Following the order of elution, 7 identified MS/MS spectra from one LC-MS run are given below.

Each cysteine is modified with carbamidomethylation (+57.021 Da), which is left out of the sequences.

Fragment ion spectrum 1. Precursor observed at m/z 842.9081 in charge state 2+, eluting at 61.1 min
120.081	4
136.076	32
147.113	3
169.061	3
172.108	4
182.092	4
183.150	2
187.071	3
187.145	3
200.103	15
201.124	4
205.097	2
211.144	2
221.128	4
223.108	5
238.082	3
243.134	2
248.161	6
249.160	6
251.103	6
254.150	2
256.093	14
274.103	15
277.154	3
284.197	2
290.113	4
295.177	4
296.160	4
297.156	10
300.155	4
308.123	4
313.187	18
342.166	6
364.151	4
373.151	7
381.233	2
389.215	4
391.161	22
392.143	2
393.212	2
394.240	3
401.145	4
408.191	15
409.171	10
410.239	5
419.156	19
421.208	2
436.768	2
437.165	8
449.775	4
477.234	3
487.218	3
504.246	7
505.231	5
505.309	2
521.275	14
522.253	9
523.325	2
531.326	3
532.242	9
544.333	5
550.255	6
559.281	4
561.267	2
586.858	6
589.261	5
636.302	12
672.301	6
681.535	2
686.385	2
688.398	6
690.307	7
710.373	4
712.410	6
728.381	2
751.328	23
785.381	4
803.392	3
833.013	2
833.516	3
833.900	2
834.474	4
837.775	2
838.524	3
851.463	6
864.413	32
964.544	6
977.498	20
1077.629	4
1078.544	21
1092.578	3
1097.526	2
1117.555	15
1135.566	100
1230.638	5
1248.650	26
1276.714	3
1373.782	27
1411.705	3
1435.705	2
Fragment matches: 147.11 = y1 +K, 248.16 = y2 +T, 408.19 = y3 +C, 521.28 = y4 +L, 636.30 = y5 +D, 751.33 = y6 +D, 864.41 = y7 +I, 977.50 = y8 +L, 1078.54 = y9 +T, 1135.57 = y10 +G, 1248.65 = y11 +L, 1411.71 = y12 +Y, 187.07 = b2 +EG, 274.10 = b3 +S, 437.17 = b4 +Y, 550.26 = b5 +L, 391.16 = y3-NH3, 504.25 = y4-NH3, 1117.56 = y10-H2O, 559.28 = y10-H2O^2, 1230.64 = y11-H2O, 169.06 = b2-H2O, 256.09 = b3-H2O, 419.16 = b4-H2O, 532.24 = b5-H2O, 589.26 = b6-H2O, 690.31 = b7-H2O, 803.39 = b8-H2O, 409.17 = a4, 522.25 = a5, 833.90 = p-H2O^2, 223.11 = internal SY-CO, 249.16 = internal YL-CO, 251.10 = internal SY, 277.15 = internal YL, 290.11 = internal GSY-H2O, 308.12 = internal GSY, 421.21 = internal GSYL, 136.08 = Y immonium
Proposed peptide: EGSYLGTLIDDLCTK [very strong]
Mods: only the fixed ones

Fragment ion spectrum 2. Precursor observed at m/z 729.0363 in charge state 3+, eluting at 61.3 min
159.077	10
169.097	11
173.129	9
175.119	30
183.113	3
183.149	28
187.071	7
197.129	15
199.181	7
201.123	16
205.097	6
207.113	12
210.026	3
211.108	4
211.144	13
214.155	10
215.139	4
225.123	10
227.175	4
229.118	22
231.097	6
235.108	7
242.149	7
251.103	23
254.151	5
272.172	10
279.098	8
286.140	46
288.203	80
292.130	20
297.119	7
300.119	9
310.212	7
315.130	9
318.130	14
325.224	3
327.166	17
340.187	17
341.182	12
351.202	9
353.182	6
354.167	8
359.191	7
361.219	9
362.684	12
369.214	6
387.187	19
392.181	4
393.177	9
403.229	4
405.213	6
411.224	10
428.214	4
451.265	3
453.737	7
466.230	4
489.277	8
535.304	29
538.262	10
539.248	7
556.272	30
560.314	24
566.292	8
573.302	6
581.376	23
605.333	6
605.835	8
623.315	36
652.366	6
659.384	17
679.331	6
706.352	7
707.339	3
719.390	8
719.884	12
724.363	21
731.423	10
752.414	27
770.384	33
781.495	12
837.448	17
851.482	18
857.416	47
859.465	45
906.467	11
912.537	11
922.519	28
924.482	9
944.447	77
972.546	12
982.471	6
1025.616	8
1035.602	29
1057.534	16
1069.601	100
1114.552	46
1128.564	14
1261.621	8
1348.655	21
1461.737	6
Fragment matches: 175.12 = y1 +R, 288.20 = y2 +I, 403.23 = y3 +D, 566.29 = y4 +Y, 623.32 = y5 +G, 770.38 = y6 +F, 857.42 = y7 +S, 944.45 = y8 +S, 1057.53 = y9 +L, 1114.55 = y10 +G, 1261.62 = y11 +F, 1348.66 = y12 +S, 1461.74 = y13 +I, 242.15 = b2 +QI, 428.21 = b4 +EG, 556.27 = b5 +Q, 724.36 = b7 +PA, 837.45 = b8 +I, 924.48 = b9 +S, 1128.56 = b11 +FG, 225.12 = b2-NH3, 353.18 = b3-H2O, 354.17 = b3-NH3, 538.26 = b5-H2O, 539.25 = b5-NH3, 706.35 = b7-H2O, 707.34 = b7-NH3, 906.47 = b9-H2O, 214.16 = a2, 292.13 = internal SFG, 297.12 = internal EGQ-H2O, 315.13 = internal EGQ, 369.21 = internal PAIS, 392.18 = internal YDI, 405.21 = internal ISFG, 573.30 = internal PAISFG
Proposed peptide: QIEGQPAISFGLSSFGYDIR [very strong]
Mods: none

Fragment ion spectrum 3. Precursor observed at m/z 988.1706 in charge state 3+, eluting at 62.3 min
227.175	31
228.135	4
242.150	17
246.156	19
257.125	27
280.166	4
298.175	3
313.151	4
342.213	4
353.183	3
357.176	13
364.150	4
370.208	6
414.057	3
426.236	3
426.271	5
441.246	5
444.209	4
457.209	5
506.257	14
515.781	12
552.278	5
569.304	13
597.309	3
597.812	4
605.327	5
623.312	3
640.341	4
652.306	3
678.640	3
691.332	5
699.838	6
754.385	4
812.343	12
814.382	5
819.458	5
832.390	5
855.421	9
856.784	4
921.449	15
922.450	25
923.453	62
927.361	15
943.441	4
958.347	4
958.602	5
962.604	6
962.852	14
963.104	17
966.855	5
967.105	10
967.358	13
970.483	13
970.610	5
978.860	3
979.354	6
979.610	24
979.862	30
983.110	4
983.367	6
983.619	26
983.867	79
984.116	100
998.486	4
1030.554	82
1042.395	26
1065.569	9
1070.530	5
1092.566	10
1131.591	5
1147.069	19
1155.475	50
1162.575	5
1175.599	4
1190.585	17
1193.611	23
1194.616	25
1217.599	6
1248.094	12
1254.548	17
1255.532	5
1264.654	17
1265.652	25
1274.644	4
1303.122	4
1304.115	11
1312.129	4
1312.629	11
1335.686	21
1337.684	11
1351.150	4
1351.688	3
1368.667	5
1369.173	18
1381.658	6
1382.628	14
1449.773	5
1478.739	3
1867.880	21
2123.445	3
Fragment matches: 246.16 = y2 +AR, 652.31 = y5 +YQD, 812.34 = y6 +C, 927.36 = y7 +D, 1042.40 = y8 +D, 1155.48 = y9 +L, 1254.55 = y10 +V, 1867.88 = y15, 998.49 = y16^2 +K, 1147.07 = y19^2 +PSL, 1190.59 = y20^2 +S, 1248.09 = y21^2 +D, 1312.13 = y22^2 +Q, 1368.67 = y23^2 +L, 227.18 = b2 +LI, 1303.12 = y22-H2O^2, 280.17 = internal PSL-H2O, 298.18 = internal PSL, 357.18 = internal LQD, 426.27 = internal PSLK, 444.21 = internal LQDS, 1312.63 = y22^2 iso1
Proposed peptide: LILQDSPSLKPFLQQVLDDCYQDAR [very strong]
Mods: only the fixed ones
Likely interfering peptide: ANAIAQANTPIMDSLIAAYPNTLVNTSGK (3+), giving 257.13 = b3, 370.21 = b4, 441.25 = b5, 506.26 = y5, 569.30 = b6, 605.33 = y6, 640.34 = b7, 754.39 = b8, 819.46 = y8, 1030.55 = y10, 1065.57 = b11, 1193.61 = y11, 1264.65 = y12, 1335.69 = y13

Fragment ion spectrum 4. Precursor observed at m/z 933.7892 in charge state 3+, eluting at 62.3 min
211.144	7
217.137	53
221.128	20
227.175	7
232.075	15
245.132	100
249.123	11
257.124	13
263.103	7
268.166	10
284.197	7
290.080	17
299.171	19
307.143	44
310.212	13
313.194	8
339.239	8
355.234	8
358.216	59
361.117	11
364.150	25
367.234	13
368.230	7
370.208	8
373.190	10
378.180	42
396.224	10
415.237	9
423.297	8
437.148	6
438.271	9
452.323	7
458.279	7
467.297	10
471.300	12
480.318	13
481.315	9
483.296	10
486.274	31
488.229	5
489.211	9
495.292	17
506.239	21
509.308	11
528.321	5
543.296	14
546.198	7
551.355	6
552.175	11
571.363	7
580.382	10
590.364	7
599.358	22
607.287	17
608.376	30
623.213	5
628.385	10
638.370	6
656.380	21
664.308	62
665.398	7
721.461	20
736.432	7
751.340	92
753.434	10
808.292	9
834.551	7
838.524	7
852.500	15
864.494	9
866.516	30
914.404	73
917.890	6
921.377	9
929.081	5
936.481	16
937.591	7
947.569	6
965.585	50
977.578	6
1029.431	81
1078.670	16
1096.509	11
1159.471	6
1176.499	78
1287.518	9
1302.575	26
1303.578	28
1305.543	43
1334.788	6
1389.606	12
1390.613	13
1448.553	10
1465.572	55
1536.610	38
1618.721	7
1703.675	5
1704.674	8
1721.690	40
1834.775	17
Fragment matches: 307.14 = y2 +CK, 378.18 = y3 +A, 506.24 = y4 +Q, 607.29 = y5 +T, 664.31 = y6 +G, 751.34 = y7 +S, 914.40 = y8 +Y, 1029.43 = y9 +D, 1176.50 = y10 +F, 1305.54 = y11 +E, 1465.57 = y12 +C, 1536.61 = y13 +A, 1721.69 = y15 +GQ, 1834.78 = y16 +I, 917.89 = y16^2, 245.13 = b2 +IM, 358.22 = b3 +I, 471.30 = b4 +L, 528.32 = b5 +G, 599.36 = b6 +A, 656.38 = b7 +G, 753.43 = b8 +P, 866.52 = b9 +I, 965.59 = b10 +V, 1078.67 = b11 +I, 1334.79 = b14 +GQA, 488.23 = y4-H2O, 489.21 = y4-NH3, 1159.47 = y10-NH3, 1448.55 = y12-NH3, 1703.68 = y15-H2O, 1704.67 = y15-NH3, 638.37 = b7-H2O, 947.57 = b10-H2O, 217.14 = a2, 571.36 = a6, 628.39 = a7, 838.52 = a9, 937.59 = a10, 211.14 = internal PI, 227.18 = internal IL, 232.08 = internal AC, 257.12 = internal GQA, 263.10 = internal FD, 268.17 = internal GPI, 284.20 = internal ILG, 290.08 = internal CE, 299.17 = internal IGQ, 310.21 = internal PIV, 355.23 = internal ILGA, 361.12 = internal ACE, 367.23 = internal GPIV, 370.21 = internal IGQA, 415.24 = internal MILG, 423.30 = internal PIVI, 437.15 = internal CEF, 480.32 = internal PIVIG, 552.18 = internal CEFD, 608.38 = internal PIVIGQ
Proposed peptide: IMILGAGPIVIGQACEFDYSGTQACK [very strong]
Mods: only the fixed ones

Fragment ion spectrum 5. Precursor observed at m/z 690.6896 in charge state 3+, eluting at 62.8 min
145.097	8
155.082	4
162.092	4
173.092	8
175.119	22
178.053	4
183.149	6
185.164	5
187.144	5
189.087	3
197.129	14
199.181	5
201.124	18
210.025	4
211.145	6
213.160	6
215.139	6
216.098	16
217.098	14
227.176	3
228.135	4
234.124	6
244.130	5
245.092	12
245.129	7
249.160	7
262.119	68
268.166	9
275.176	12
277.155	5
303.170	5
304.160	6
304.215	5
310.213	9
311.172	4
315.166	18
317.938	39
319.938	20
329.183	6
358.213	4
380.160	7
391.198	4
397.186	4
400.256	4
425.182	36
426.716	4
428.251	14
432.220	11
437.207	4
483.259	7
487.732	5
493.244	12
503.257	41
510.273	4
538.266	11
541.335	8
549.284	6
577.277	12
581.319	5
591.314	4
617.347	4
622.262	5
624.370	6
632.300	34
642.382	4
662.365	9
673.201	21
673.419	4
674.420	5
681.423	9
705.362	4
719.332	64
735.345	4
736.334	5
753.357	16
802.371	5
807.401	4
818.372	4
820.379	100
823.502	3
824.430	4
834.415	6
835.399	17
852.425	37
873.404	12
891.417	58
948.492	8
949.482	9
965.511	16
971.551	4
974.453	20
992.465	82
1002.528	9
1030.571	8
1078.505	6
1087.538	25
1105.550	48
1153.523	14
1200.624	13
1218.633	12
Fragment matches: 175.12 = y1 +R, 304.16 = y2 +E, 432.22 = y3 +Q, 503.26 = y4 +A, 632.30 = y5 +E, 719.33 = y6 +S, 820.38 = y7 +T, 891.42 = y8 +A, 992.47 = y9 +T, 1105.55 = y10 +L, 1218.63 = y11 +I, 262.12 = b2 +FN, 425.18 = b3 +Y, 538.27 = b4 +I, 753.36 = b6 +SQ, 852.43 = b7 +V, 965.51 = b8 +I, 802.37 = y7-H2O, 873.40 = y8-H2O, 437.21 = y8-H2O^2, 974.45 = y9-H2O, 487.73 = y9-H2O^2, 1087.54 = y10-H2O, 1200.62 = y11-H2O, 245.09 = b2-NH3, 735.35 = b6-H2O, 736.33 = b6-NH3, 834.42 = b7-H2O, 835.40 = b7-NH3, 948.49 = b8-NH3, 234.12 = a2, 397.19 = a3, 510.27 = a4, 824.43 = a7, 145.10 = internal TA-CO, 155.08 = internal TA-H2O, 173.09 = internal TA, 185.16 = internal VI-CO, 187.14 = internal LT-CO, 189.09 = internal TS, 197.13 = internal LT-H2O, 199.18 = internal IL-CO, 201.12 = internal IS, 213.16 = internal VI, 215.14 = internal LT, 216.10 = internal SQ, 227.18 = internal IL, 228.14 = internal QV, 249.16 = internal YI-CO, 277.16 = internal YI, 311.17 = internal ISQ-H2O, 315.17 = internal SQV, 329.18 = internal ISQ, 391.20 = internal NYI, 428.25 = internal ISQV
Proposed peptide: FNYISQVILTATSEAQER [very strong]
Mods: none

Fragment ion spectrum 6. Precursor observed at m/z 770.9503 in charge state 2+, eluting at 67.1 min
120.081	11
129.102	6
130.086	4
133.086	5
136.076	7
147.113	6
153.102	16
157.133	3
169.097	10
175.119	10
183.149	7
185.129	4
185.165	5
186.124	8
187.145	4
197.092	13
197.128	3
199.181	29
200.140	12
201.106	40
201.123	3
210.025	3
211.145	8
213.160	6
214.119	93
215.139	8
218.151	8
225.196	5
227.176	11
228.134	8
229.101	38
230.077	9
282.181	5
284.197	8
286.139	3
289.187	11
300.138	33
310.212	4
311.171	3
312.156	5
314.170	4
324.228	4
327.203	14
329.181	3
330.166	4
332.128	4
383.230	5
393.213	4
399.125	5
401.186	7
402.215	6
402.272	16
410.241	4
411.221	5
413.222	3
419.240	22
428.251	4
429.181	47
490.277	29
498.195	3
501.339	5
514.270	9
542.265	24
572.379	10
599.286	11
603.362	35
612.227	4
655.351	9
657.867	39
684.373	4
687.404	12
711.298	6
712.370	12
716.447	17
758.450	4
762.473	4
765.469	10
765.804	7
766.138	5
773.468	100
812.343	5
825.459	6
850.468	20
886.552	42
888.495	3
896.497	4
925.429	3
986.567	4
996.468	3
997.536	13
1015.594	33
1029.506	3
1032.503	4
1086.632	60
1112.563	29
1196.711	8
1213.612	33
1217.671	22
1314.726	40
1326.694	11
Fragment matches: 175.12 = y1 +R, 419.24 = y3 +PF, 490.28 = y4 +A, 603.36 = y5 +I, 716.45 = y6 +I, 773.47 = y7 +G, 886.55 = y8 +I, 1015.59 = y9 +E, 1086.63 = y10 +A, 1217.67 = y11 +M, 1314.73 = y12 +P, 657.87 = y12^2, 227.18 = b2 +LL, 324.23 = b3 +P, 655.35 = b6 +MAE, 825.46 = b8 +IG, 402.22 = y3-NH3, 199.18 = a2, 282.18 = internal IAP, 284.20 = internal IGI, 300.14 = internal PMA, 314.17 = internal AEI, 332.13 = internal MAE, 413.22 = internal LPMA, 429.18 = internal PMAE, 542.27 = internal PMAEI, 599.29 = internal PMAEIG, 120.08 = F immonium
Proposed peptide: LLPMAEIGIIAPFR [very strong]
Mods: none
Likely interfering peptide: VNLTDFYDAVLAAK (2+), giving 147.11 = y1, 214.12 = b2, 218.15 = y2, 289.19 = y3, 327.20 = b3, 402.27 = y4, 428.25 = b4, 501.34 = y5, 572.38 = y6, 687.40 = y7, 850.47 = y8, 997.54 = y9, 1112.56 = y10, 1213.61 = y11, 1326.69 = y12

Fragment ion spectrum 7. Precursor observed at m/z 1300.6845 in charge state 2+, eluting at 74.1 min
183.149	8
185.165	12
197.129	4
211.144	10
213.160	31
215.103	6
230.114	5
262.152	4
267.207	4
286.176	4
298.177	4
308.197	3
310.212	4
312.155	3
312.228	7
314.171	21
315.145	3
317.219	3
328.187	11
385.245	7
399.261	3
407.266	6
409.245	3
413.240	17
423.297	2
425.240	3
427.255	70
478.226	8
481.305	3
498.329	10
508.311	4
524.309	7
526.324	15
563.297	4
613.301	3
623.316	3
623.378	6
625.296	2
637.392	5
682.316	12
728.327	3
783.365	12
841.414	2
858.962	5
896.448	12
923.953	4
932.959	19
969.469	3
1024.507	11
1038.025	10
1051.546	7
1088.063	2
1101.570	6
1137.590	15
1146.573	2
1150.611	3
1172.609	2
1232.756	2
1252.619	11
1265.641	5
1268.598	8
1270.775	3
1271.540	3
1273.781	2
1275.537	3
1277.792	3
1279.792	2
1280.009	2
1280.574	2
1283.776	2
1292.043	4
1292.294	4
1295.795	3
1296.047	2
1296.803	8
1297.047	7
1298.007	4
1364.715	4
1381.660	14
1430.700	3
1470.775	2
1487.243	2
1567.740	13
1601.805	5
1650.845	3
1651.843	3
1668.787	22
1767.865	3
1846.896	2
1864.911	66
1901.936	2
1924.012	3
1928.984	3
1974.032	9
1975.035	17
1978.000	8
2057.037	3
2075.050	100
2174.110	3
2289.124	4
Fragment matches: 478.23 = y4, 625.30 = y5 +F, 682.32 = y6 +G, 783.37 = y7 +T, 896.45 = y8 +L, 1024.51 = y9 +Q, 1137.59 = y10 +L, 1252.62 = y11 +D, 1381.66 = y12 +E, 1567.74 = y13 +W, 1668.79 = y14 +T, 1767.87 = y15 +V, 1864.91 = y16 +P, 932.96 = y16^2, 1978.00 = y17 +L, 2075.05 = y18 +P, 1038.03 = y18^2, 2174.11 = y19 +V, 2289.12 = y20 +D, 213.16 = b2 +IV, 312.23 = b3 +V, 427.26 = b4 +D, 526.32 = b5 +V, 623.38 = b6 +P, 1846.90 = y16-H2O, 923.95 = y16-H2O^2, 2057.04 = y18-H2O, 409.25 = b4-H2O, 508.31 = b5-H2O, 185.17 = a2, 399.26 = a4, 498.33 = a5, 183.15 = internal PL-CO, 197.13 = internal VP, 211.14 = internal PL, 215.10 = internal VD, 298.18 = internal PVT, 308.20 = internal PLP, 310.21 = internal VPL, 312.16 = internal DVP, 314.17 = internal VVD, 407.27 = internal VPLP, 413.24 = internal VVDV, 425.24 = internal DVPL, 613.30 = internal PVTWE, 728.33 = internal PVTWED
Proposed peptide: IVVDVPLPVTWEDLQLTGFSTDR [very strong]
Mods: none

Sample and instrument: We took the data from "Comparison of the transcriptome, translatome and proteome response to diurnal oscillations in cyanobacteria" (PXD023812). The specimen is from Synechocystis sp. PCC 6803 substr. GT-I. Sample conditions: strain: PCC 6803 substrain GT-I; material: cells; medium: BG-11; setting: turbidostat photobioreactor, artificial day-night light regime, 7% CO2. Digestion was done with trypsin. Fragment spectra were generated by HCD and measured on Q Exactive HF.